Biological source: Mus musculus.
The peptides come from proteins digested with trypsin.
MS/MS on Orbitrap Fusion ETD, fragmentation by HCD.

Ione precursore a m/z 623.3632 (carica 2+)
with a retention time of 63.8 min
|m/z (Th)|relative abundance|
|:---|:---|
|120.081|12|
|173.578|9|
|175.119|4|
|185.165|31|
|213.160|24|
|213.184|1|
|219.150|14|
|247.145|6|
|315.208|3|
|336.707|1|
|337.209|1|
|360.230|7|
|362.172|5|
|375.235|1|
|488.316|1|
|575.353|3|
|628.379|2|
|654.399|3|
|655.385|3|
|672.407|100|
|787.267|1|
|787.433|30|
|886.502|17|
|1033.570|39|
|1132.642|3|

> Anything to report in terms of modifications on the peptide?
No.

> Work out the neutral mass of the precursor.
1244.712 Da, i.e. (m/z − 1.00728) × 2.

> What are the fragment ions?
m/z 175.119: y1 +R
m/z 375.235: y3 +TV
m/z 488.316: y4 +L
m/z 575.353: y5 +S
m/z 672.407: y6 +P
m/z 336.707: y6^2
m/z 787.433: y7 +D
m/z 886.502: y8 +V
m/z 1033.570: y9 +F
m/z 1132.642: y10 +V
m/z 213.160: b2 +IV
m/z 360.230: b3 +F
m/z 654.399: y6-H2O
m/z 655.385: y6-NH3
m/z 185.165: a2
m/z 219.150: int VF-CO
m/z 247.145: int VF
m/z 362.172: int FVD
m/z 120.081: immonium F

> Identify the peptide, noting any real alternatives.
IVFVDPSLTVR, probability 99%

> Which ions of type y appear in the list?
y1, y3, y4, y5, y6, y7, y8, y9 and y10.

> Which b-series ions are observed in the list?
b2 and b3.

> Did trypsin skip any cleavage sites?
Zero.

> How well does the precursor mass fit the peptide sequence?
The error is -0.8 ppm, given a calculated m/z of 623.3637.